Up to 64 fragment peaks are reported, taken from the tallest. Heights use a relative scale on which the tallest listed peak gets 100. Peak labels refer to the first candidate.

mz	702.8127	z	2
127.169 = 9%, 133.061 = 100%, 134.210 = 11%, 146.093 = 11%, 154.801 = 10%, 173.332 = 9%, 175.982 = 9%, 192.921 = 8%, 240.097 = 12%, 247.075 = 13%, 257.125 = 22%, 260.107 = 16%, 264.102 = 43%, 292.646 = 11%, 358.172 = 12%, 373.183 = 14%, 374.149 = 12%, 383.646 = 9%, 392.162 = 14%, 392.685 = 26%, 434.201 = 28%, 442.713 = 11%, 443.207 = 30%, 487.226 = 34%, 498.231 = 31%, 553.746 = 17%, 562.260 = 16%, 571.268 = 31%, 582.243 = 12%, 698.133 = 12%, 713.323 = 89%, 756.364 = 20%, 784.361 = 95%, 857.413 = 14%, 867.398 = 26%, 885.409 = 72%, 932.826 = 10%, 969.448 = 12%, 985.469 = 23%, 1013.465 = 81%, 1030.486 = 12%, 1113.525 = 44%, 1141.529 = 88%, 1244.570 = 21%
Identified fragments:
| m/z | ion |
|---|---|
| 133.06 | y(1)+ +N |
| 264.10 | y(2)+ +M |
| 392.16 | y(3)+ +Q |
| 373.18 | b(3)+ +TRD |
| 487.23 | b(4)+ +N |
| 713.32 | b(6)+ +PE |
| 784.36 | b(7)+ +A |
| 392.69 | b(7)++ |
| 885.41 | b(8)+ +T |
| 443.21 | b(8)++ |
| 1013.47 | b(9)+ +Q |
| 1141.53 | b(10)+ +Q |
| 571.27 | b(10)++ |
| 247.08 | y(2)-NH3+ |
| 374.15 | y(3)-H2O+ |
| 867.40 | b(8)-H2O+ |
| 434.20 | b(8)-H2O++ |
| 498.23 | b(9)-H2O++ |
| 562.26 | b(10)-H2O++ |
| 756.36 | a(7)+ |
| 857.41 | a(8)+ |
| 985.47 | a(9)+ |
| 1113.53 | a(10)+ |
| 257.13 | internal-QQ |
| 260.11 | internal-QM |
| 358.17 | internal-TQQ |
Candidates:
- TRDNPEATQQMN (0.99)
Elemental formula: C54H89N19O23S
Theoretical neutral mass: 1403.6099 Da
Precursor mass error: +0.6 ppm
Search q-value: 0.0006
Neutral mass: 1403.611 Da

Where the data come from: The digestion used Asp-N. Fragmentation by HCD; spectra measured on Orbitrap Exploris 480.